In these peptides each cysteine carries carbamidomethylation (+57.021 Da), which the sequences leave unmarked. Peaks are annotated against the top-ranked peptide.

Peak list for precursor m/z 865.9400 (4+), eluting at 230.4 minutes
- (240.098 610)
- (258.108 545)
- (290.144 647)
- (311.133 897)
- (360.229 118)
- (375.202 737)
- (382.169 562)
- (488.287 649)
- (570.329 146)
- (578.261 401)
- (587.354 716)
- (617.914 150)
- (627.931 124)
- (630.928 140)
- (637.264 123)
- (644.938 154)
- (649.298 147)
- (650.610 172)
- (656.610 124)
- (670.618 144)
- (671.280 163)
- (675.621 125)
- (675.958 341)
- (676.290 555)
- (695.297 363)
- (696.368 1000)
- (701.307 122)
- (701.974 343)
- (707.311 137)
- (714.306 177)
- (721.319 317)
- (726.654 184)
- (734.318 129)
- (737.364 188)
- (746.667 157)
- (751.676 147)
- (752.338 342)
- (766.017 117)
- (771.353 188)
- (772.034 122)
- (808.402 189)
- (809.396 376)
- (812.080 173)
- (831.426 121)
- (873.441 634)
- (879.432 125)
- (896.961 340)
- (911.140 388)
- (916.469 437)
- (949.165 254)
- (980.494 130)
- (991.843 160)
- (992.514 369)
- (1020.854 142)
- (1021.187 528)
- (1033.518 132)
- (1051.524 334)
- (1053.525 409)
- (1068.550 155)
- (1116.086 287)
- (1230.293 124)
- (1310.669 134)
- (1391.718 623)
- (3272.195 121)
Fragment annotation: 696.368 = y12^2 | 311.133 = b3-18 | 290.144 = y2 | 873.441 = y23^3 | 1391.718 = y12 | 240.098 = b2-18 | 382.169 = b4-18 | 258.108 = b2 | 1021.187 = y27^3+i | 916.469 = y8 | 1053.525 = y9 | 911.140 = y24^3 | 991.843 = y26^3 | 1020.854 = y27^3
What it could be:
* EQAASELIGQLYDHITEAVPQLHGEVLLDDR isolated at M+1 (85%)
Mods: none | Calculated mass: 3458.7318 Da | Matched intensity: 39% | Source protein: Probable proline--tRNA ligase, mitochondrial (PARS2, Q7L3T8) | Residues the ladder does not order: E1-Q2, E6-L7, G9-V19, P20-L22, G24-D29, D30-R31

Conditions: Sample: Homo sapiens. Sample details: material: cultured cells; medium: RPMI 1640 with 10% fetal calf serum. Proteolysis was carried out with trypsin. Fragmented using HCD.